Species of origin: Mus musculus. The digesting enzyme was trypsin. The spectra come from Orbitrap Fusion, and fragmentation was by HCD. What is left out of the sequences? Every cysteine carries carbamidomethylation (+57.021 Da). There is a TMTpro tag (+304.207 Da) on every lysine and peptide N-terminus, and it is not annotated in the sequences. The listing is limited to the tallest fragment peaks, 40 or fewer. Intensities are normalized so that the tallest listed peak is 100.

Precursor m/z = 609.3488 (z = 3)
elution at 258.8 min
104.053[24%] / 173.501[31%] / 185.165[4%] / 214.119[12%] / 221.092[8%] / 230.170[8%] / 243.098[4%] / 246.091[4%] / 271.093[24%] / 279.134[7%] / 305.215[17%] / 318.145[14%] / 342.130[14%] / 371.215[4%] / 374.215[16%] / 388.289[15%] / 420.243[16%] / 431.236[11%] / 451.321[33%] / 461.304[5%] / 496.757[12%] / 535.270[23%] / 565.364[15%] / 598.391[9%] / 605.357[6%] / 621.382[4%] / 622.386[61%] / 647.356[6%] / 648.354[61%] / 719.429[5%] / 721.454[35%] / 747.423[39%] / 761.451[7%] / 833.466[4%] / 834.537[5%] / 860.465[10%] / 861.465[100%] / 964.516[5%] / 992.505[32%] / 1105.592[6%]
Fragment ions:
861.47 → b5
622.39 → y3
648.35 → b3
747.42 → b4
721.45 → y4
451.32 → y1
992.51 → b6
104.05 → M immonium
535.27 → b2
305.22 → whole tag
420.24 → b1
565.36 → y2
214.12 → internal VN
1105.59 → b7
605.36 → y3-NH3
834.54 → y5
719.43 → a4
964.52 → a6
833.47 → a5
246.09 → internal NM
Candidate: N(deam)DIVNMLVGNK (high, 99%)
Formula: C67[13C]14H138N16[15N]4O24S
Precursor error: -1.0 ppm
Matched intensity: 70%
Cleavages seen: 10 of 10
Protein's organism: Mus musculus
Observed mass: 1825.025 Da